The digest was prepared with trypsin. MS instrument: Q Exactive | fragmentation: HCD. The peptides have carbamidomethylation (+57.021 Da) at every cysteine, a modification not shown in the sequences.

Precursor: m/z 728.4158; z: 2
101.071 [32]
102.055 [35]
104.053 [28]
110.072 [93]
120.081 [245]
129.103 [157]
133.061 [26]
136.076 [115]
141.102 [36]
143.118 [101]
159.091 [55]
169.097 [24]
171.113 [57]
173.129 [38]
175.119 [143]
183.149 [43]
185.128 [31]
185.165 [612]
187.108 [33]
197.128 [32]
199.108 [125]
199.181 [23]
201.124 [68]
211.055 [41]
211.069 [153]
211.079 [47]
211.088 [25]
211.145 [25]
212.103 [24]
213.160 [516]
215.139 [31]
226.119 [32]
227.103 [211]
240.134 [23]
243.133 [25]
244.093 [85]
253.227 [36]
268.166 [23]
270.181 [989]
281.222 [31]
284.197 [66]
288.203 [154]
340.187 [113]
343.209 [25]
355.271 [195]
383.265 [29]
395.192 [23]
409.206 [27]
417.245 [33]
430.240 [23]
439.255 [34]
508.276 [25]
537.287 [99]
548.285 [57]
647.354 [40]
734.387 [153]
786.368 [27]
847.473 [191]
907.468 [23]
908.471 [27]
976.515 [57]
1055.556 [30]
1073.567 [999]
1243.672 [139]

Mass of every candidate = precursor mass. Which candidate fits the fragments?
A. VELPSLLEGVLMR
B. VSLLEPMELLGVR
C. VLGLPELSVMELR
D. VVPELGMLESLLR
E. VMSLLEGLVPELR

Answer: C, VLGLPELSVMELR.

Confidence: very high, 99%
Peak annotations: 102.06 = imm. E, 104.05 = imm. M, 143.12 = internal LG-CO, 169.10 = internal SV-H2O, 171.11 = internal LG, 173.13 = internal LS-CO, 175.12 = y1, 183.15 = internal LP-CO, 185.17 = a2, 187.11 = internal SV, 199.11 = internal PE-CO, 201.12 = internal LS, 211.15 = internal LP, 213.16 = b2, 215.14 = internal EL-CO, 227.10 = internal PE, 243.13 = internal EL, 268.17 = internal GLP, 270.18 = b3, 284.20 = internal LGL, 288.20 = y2, 340.19 = internal LPE, 355.27 = a4, 383.27 = b4, 417.25 = y3, 537.29 = y9²⁺, 548.29 = y4, 647.35 = y5, 734.39 = y6, 847.47 = y7, 976.52 = y8, 1055.56 = y9-H2O, 1073.57 = y9, 1243.67 = y11